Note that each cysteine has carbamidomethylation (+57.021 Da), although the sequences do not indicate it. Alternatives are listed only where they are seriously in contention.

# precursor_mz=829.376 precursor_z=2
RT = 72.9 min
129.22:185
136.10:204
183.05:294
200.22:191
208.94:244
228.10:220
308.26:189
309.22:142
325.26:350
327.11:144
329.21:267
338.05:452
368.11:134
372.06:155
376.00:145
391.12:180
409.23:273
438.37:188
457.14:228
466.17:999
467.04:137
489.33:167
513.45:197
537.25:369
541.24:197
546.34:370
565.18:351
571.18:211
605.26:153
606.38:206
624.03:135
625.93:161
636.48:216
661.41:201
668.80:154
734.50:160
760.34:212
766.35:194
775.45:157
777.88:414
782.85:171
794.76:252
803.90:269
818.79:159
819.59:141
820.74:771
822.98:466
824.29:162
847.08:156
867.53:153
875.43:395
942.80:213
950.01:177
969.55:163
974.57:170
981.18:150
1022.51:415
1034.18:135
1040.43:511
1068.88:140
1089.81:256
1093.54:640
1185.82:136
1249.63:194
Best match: [Gln->pyro-Glu]-QPEAGVAFDVDGDQAR - 0.99
Mods: cyclisation to pyroglutamate on the N-terminus
Chemical formula: C70H104N20O27
Theoretical neutral mass: 1656.7380 Da
Explained intensity: 45%
Bonds covered: 11 of 15
Order not fixed by the main ion series: Q1-P2, D13-R16
Assignments: 208.94 b2, 228.10 y2-H2O, 338.05 b3, 391.12 b4-H2O, 409.23 b4, 438.37 y8 2+ or a5, 466.17 b5, 467.04 b5 13C, 489.33 y4, 537.25 a6, 546.34 y5, 565.18 b6, 636.48 b7, 661.41 y6, 760.34 y7, 766.35 b8-NH3, 820.74 prec-H2O 2+, 875.43 y8, 1022.51 y9, 1093.54 y10, 1249.63 y12

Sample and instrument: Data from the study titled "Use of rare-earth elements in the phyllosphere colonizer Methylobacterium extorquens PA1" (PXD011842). Sample source (organism): Methylorubrum extorquens PA1. Experimental condition: strain: PA1; material: bacterial cells; setting: in planta (Arabidopsis thaliana phyllosphere). The proteins were cleaved with trypsin. The instrument in this experiment was Orbitrap Fusion; ions were fragmented by HCD. Expect fragment mass errors of up to 0.5 m/z.